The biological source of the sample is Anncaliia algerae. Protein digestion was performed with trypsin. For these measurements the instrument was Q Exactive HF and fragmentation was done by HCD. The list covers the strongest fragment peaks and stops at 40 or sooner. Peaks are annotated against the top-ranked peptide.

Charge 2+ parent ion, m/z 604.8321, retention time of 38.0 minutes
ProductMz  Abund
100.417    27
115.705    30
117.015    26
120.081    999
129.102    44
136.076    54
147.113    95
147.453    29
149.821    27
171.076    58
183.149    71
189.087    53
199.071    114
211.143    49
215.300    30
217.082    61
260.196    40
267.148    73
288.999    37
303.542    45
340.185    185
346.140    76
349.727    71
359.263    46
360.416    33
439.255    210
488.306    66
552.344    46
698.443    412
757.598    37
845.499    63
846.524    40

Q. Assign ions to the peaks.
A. 120.08 immonium F; 129.10 y1-H2O; 147.11 y1; 183.15 int PI-CO; 189.09 a2; 199.07 b2-H2O; 211.14 int PI; 217.08 b2; 260.20 y2; 340.19 int PIE; 346.14 b3-H2O; 349.73 y6²⁺; 359.26 y3; 439.26 int PIEV; 488.31 y4; 698.44 y6

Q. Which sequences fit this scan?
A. ESFFPIEVLK, 0.99

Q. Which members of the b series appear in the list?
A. b2.

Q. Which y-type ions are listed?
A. y1, y2, y3, y4 and y6.